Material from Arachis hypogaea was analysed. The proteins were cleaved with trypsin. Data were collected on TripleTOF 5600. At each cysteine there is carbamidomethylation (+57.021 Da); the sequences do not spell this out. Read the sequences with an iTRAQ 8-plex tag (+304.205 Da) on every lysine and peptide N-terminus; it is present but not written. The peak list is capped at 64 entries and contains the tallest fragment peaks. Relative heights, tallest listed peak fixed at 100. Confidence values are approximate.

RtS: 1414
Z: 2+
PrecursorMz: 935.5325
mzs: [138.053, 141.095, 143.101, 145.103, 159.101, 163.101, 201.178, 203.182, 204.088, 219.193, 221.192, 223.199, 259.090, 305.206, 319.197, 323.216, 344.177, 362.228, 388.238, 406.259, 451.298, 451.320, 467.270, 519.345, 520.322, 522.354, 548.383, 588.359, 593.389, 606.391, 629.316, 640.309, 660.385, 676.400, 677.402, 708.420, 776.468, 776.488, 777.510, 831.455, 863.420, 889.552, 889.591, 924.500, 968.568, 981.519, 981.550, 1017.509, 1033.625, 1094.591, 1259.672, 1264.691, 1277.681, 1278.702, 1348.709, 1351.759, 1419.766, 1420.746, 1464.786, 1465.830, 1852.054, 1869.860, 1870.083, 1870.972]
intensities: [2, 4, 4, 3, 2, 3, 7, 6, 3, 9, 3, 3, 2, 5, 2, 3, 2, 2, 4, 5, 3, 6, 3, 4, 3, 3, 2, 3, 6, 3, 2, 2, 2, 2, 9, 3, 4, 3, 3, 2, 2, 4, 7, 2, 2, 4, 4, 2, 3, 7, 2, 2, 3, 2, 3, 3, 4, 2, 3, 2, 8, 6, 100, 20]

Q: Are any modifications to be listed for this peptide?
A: No, nothing to report.

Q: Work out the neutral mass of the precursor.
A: 1869.050 Da. Working: subtract the proton mass 1.00728 from the m/z, then multiply by 2.

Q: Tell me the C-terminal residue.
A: K, lysine.

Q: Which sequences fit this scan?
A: TLSAVLGSEDAAK [99%]

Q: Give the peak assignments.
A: [(406.259, "b1"), (451.320, "y1"), (519.345, "b2"), (522.354, "y2"), (588.359, "b3-H2O"), (593.389, "y3"), (677.402, "b4"), (708.420, "y4"), (776.488, "b5"), (889.552, "b6"), (924.500, "y6"), (981.519, "y7"), (1033.625, "b8"), (1094.591, "y8"), (1259.672, "b10-H2O"), (1264.691, "y10"), (1277.681, "b10"), (1348.709, "b11"), (1351.759, "y11"), (1419.766, "b12"), (1870.083, "p")]

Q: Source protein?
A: Inhibitor I9 domain-containing protein (Ahy_B02g060016, A0A445AHU6), residues 79 to 91; it is shared, with other genes numbering 1.

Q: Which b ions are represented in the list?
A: b1, b2, b4, b5, b6, b8, b10, b11 and b12.

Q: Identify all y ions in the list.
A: y1, y2, y3, y4, y6, y7, y8, y10 and y11.

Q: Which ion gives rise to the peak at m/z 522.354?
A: The signal at m/z 522.354 corresponds to y2, namely the last 2 residues (AK), charge 1+.